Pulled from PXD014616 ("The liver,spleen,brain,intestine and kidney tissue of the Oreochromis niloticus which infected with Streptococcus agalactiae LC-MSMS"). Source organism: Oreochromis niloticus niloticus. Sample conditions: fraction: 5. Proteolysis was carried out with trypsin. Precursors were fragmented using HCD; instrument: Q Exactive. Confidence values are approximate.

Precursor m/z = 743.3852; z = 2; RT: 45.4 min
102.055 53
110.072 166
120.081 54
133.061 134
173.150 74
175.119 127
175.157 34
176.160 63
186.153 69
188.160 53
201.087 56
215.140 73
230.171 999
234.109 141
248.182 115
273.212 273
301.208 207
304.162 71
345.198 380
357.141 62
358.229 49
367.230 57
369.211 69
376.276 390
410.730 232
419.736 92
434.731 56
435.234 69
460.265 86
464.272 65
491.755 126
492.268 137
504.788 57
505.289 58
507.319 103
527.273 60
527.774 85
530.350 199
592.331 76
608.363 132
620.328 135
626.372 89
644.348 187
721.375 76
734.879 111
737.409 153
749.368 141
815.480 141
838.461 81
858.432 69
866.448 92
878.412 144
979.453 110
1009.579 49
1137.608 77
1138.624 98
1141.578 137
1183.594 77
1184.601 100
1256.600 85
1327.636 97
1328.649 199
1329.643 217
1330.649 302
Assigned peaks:
m/z 376.276: y1 +K(tmt)
m/z 507.319: y2 +M
m/z 608.363: y3 +T
m/z 737.409: y4 +E
m/z 369.211: y4++
m/z 866.448: y5 +E
m/z 1141.578: y7 +FQ
m/z 345.198: b1 +(tmt)-D
m/z 492.268: b2 +F
m/z 620.328: b3 +Q
m/z 749.368: b4 +E
m/z 878.412: b5 +E
m/z 979.453: b6 +T
m/z 464.272: a2
m/z 592.331: a3
m/z 721.375: a4
m/z 734.879: parent-NH3++
m/z 102.055: Imm-E
m/z 120.081: Imm-F
m/z 230.171: intact tag
Candidate: (tmt)-DFQEETMK(tmt) (0.99)
Chemical formula: C59[13C]8H106N12[15N]2O21S | Matched intensity: 43% | Protein match: La ribonucleoprotein 1, translational regulator (LARP1, A0A669E429) | Protein positions: 979-986